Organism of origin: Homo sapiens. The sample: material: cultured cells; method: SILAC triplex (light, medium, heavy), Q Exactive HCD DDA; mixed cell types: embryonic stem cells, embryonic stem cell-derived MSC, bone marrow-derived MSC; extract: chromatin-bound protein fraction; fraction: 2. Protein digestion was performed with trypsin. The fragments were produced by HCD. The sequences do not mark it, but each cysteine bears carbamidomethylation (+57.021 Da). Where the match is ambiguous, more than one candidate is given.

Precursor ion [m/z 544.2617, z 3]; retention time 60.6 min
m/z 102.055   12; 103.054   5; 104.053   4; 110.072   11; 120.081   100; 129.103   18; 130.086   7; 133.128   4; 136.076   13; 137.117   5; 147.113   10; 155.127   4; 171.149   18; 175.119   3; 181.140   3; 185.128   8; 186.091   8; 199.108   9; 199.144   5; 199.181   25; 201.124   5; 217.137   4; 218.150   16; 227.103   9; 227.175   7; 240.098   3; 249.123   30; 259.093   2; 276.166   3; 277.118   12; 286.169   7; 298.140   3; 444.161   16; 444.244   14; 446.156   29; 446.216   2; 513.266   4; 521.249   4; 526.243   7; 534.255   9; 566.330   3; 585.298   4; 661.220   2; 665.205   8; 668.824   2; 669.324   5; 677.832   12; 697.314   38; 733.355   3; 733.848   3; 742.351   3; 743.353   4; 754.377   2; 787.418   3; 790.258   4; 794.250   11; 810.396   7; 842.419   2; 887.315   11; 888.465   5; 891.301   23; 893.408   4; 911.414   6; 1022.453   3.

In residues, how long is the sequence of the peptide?
Number of residues: 15.

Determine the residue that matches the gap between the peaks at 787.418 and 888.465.
Spacing 101.047 -> threonine (T), residue mass 101.048.

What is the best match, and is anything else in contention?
{"FEANGSHTEITPEAK": "99%"}

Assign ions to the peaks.
ion	m/z
y1	147.11
y2	218.15
y4	444.24
y7	787.42
y8	888.47
y9(2+)	513.27
y11(2+)	585.30
y13(2+)	677.83
y14(2+)	742.35
b2	277.12
y1-18	129.10
y1-17	130.09
y2-17	201.12
y13-18(2+)	668.82
y13-17(2+)	669.32
y14-18(2+)	733.36
a2	249.12
PEA internal	298.14
imm E	102.06
imm H	110.07
imm F	120.08

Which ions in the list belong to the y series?
y1, y2, y4, y7, y8, y9, y11, y13 and y14.